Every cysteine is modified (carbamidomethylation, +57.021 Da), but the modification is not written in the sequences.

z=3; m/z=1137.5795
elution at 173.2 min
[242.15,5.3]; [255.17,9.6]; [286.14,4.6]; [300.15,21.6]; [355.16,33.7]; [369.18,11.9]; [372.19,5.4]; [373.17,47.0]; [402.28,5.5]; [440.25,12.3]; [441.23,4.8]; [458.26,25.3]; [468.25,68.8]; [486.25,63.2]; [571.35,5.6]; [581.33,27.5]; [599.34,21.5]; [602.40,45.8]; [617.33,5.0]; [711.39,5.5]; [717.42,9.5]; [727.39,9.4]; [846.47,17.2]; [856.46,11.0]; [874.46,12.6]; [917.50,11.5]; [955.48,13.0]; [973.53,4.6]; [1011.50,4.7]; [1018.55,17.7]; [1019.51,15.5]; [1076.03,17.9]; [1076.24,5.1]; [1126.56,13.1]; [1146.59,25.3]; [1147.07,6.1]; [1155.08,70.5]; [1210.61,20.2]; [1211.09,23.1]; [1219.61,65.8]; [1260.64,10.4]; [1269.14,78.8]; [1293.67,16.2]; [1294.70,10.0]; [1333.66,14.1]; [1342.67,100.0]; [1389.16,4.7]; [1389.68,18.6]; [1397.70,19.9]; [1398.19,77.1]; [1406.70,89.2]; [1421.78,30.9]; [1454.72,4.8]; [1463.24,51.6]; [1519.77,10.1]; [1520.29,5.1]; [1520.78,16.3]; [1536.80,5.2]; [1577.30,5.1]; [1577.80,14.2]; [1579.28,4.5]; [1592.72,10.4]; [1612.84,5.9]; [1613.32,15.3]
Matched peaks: 402.28 is y3; 602.40 is y5; 717.42 is y6; 846.47 is y7; 917.50 is y8; 1018.55 is y9; 1146.59 is y10; 1293.67 is y11; 1421.78 is y12; 711.39 is y12^2+; 1536.80 is y13; 955.48 is y16^2+; 1019.51 is y17^2+; 1076.03 is y18^2+; 1126.56 is y19^2+; 1155.08 is y20^2+; 1219.61 is y21^2+; 1269.14 is y22^2+; 1342.67 is y23^2+; 1406.70 is y24^2+; 1463.24 is y25^2+; 1519.77 is y26^2+; 1577.30 is y27^2+; 1612.84 is y28^2+; 373.17 is b4; 486.25 is b5; 599.34 is b6; 727.39 is b7; 874.46 is b8; 973.53 is b9; 1260.64 is b12; 1210.61 is y21-H2O^2+; 1211.09 is y21-NH3^2+; 1333.66 is y23-H2O^2+; 1397.70 is y24-H2O^2+; 1398.19 is y24-NH3^2+; 1454.72 is y25-NH3^2+; 355.16 is b4-H2O; 468.25 is b5-H2O; 581.33 is b6-H2O; 856.46 is b8-H2O; 458.26 is a5; 571.35 is a6; 242.15 is int(IQ); 286.14 is int(VAD); 300.15 is int(ADL); 1577.80 is y27^2+ isotope
Interpretation: SVADLIQFVEGTLQNMQDKFQTAEDSIVKR [firm, 99%]
Formula: C148H240N40O50S | Monoisotopic mass: 3409.7188 Da | Bond coverage: 23 of 29 | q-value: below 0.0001 | Source protein: Heat shock factor binding protein 1 (NEMVEDRAFT_v1g83261, A7RIV7) | Position in protein: 7-36 | Protein's organism: Nematostella vectensis | Neutral mass: 3409.717 Da

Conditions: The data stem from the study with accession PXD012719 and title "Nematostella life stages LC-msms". Derived from Nematostella vectensis. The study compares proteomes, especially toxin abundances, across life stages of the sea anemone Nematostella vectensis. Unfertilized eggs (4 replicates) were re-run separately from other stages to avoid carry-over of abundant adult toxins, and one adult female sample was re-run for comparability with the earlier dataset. Enzyme used for proteolysis: trypsin. The fragmentation method was HCD, and the measurements were made on Q Exactive.